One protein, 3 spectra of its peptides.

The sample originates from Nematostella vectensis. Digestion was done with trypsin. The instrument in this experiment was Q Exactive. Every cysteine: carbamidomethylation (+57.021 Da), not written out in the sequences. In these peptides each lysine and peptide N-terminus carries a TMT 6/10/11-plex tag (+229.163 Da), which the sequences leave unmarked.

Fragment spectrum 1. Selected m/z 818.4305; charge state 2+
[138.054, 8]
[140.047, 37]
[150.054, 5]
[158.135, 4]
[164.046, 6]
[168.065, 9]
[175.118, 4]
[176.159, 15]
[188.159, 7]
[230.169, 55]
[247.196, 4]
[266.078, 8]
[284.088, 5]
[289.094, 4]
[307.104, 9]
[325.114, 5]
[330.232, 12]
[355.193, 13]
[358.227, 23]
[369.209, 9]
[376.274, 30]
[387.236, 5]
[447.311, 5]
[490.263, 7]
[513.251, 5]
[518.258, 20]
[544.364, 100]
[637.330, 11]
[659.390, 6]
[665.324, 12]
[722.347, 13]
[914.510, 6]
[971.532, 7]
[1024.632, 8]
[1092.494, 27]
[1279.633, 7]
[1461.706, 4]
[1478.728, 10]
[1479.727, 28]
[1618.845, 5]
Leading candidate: QCFGPGTDPAK, probability 99%
Fragment matches:
230.169	intact tag
330.232	a1+
358.227	b1+
376.274	y1+
447.311	y2+
490.263	a2+
518.258	b2+
544.364	y3+
637.330	a3+
659.390	y4+
665.324	b3+
722.347	b4+
914.510	y7+
971.532	y8+
1092.494	b8+

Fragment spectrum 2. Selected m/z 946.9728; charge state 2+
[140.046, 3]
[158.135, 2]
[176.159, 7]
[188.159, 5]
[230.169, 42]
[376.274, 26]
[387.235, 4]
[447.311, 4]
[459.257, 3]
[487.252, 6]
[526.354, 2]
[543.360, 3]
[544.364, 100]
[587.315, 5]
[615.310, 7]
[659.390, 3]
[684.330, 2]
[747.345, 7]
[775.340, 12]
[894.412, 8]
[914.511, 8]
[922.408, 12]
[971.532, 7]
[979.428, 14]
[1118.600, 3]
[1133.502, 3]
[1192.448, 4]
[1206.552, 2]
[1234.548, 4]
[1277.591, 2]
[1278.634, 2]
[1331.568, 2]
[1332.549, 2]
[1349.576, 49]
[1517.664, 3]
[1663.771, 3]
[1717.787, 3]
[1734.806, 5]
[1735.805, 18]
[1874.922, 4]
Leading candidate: PCQCFGPGTDPAK, probability 99%
Fragment matches:
230.169	intact tag
376.274	y1+
447.311	y2+
459.257	a2+
487.252	b2+
526.354	y3-H2O+
544.364	y3+
587.315	a3+
615.310	b3+
659.390	y4+
747.345	a4+
775.340	b4+
894.412	a5+
914.511	y7+
922.408	b5+
971.532	y8+
979.428	b6+
1118.600	y9+
1133.502	b8+
1206.552	a9+
1234.548	b9+
1278.634	y10+
1331.568	b10-H2O+
1332.549	b10-NH3+
1349.576	b10+
1517.664	b12+

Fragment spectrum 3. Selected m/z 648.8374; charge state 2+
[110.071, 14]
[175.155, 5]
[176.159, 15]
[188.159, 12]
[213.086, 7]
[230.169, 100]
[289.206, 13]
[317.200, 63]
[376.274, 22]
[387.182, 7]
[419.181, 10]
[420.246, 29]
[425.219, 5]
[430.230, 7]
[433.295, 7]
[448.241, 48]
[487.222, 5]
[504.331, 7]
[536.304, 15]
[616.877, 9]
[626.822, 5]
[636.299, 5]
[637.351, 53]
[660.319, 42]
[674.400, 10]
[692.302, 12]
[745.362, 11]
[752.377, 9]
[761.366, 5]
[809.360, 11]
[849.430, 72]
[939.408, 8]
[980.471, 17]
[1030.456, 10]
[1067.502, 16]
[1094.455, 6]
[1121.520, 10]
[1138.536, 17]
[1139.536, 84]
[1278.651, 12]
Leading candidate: SMPDTCK, probability 99%
Fragment matches:
213.086	int(PD)
230.169	intact tag
289.206	a1+
317.200	b1+
376.274	y1+
420.246	a2+
425.219	y5++
430.230	b2-H2O+
448.241	b2+
536.304	y2+
637.351	y3+
660.319	b4+
752.377	y4+
761.366	b5+
849.430	y5+
980.471	y6+

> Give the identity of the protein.
Laminin subunit gamma-1 (NEMVEDRAFT_v1g119462, A7SIF3).